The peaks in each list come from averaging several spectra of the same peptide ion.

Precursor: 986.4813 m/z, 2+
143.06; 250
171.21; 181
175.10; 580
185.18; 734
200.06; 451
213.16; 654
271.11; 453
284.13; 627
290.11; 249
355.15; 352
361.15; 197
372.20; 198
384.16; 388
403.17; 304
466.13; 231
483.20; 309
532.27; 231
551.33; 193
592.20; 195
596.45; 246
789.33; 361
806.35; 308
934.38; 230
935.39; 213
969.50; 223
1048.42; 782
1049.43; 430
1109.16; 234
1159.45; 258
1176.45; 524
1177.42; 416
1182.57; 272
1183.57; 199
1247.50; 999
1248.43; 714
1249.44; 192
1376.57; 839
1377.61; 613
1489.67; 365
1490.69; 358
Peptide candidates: {"LVAAQLEAQNQNC(cam)ELDR": "very high, 99%"}
Modifications: carbamidomethylation on C13
Theoretical neutral mass: 1970.9480 Da
Explained intensity: 75%
Residues the ladder does not order: L1-V2, N12-C13
Identified fragments: y1 175.10; a2 185.18; b2 213.16; b3 284.13; y2 290.11; b4 355.15; y3 403.17; b5-NH3 466.13; b5 483.20; y4 532.27; b6 596.45; y6-NH3 789.33; y6 806.35; y7 934.38; y8 1048.42; y8 iso1 1049.43; y9-NH3 1159.45; y9 1176.45; y9 iso1 1177.42; y10 1247.50; y10 iso1 1248.43; y11 1376.57; y11 iso1 1377.61; y12 1489.67; y12 iso1 1490.69

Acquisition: In terms of species, the sample is from Zea mays. The peptide ions were fragmented by HCD. Fragment tolerance: 0.5 m/z.